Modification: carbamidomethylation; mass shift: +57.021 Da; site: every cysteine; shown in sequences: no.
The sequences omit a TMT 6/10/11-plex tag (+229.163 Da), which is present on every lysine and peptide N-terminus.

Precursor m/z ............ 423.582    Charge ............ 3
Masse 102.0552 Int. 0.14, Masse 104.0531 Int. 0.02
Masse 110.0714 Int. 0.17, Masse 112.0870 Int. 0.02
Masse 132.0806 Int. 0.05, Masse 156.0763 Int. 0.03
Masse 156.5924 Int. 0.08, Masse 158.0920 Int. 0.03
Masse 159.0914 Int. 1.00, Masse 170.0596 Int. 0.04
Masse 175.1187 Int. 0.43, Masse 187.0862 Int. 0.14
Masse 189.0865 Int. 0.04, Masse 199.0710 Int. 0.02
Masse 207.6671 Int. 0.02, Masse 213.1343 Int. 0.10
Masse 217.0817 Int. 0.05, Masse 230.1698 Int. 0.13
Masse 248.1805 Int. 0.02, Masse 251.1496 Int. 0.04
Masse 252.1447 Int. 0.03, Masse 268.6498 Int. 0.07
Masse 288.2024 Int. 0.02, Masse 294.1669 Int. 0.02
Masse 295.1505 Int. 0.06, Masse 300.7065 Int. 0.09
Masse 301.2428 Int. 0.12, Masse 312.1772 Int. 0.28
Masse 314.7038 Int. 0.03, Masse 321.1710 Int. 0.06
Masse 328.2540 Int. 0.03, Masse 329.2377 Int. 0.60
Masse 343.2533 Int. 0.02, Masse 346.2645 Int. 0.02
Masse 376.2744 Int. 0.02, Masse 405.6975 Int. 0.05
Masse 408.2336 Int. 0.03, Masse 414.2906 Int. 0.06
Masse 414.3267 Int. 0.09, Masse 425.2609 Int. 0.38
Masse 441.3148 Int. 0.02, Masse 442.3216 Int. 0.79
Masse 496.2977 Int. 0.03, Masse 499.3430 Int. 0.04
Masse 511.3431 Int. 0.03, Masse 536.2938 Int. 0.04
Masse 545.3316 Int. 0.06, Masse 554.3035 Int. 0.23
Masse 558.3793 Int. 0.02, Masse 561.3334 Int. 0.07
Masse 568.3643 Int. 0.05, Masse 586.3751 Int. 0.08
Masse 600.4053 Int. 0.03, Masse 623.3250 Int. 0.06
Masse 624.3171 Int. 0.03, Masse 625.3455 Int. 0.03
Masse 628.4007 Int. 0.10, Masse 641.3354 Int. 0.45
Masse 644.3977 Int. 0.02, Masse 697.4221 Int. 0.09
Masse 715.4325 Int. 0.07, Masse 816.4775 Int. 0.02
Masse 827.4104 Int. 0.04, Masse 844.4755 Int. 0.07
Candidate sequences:
  VIWSELHR, secure, 99%
PTMs: only the fixed ones | Chemical formula: C56[13C]4H94N15[15N]O14 | Theoretical neutral mass: 1267.7240 Da | Bond coverage: 7 of 7 | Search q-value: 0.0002 | Organism: Oceanidesulfovibrio marinus | Residues whose order the peaks leave open: none
Identified fragments: 102.0552 -> immonium E, 110.0714 -> immonium H, 112.0870 -> immonium R-NH3, 156.5924 -> y2++, 158.0920 -> y1-NH3, 159.0914 -> immonium W, 175.1187 -> y1, 189.0865 -> internal SE-CO, 199.0710 -> internal SE-H2O, 213.1343 -> y3++, 217.0817 -> internal SE, 230.1698 -> whole tag, 251.1496 -> internal LH, 268.6498 -> y4-H2O++, 294.1669 -> y2-H2O, 295.1505 -> y2-NH3, 301.2428 -> a1, 312.1772 -> y2, 321.1710 -> y5++, 329.2377 -> b1, 405.6975 -> y6-NH3++, 408.2336 -> y3-NH3, 414.3267 -> a2, 425.2609 -> y3, 442.3216 -> b2, 536.2938 -> y4-H2O, 554.3035 -> y4, 600.4053 -> a3, 623.3250 -> y5-H2O, 628.4007 -> b3, 641.3354 -> y5, 697.4221 -> b4-H2O, 715.4325 -> b4, 816.4775 -> a5, 827.4104 -> y6, 844.4755 -> b5

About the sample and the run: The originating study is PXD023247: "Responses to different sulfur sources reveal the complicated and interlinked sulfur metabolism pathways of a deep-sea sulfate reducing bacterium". Species of origin: Oceanidesulfovibrio marinus. Sample conditions: run type: fraction series; strain: CS1; material: cells. Digestion: trypsin. Data were collected with HCD fragmentation on Q Exactive Plus.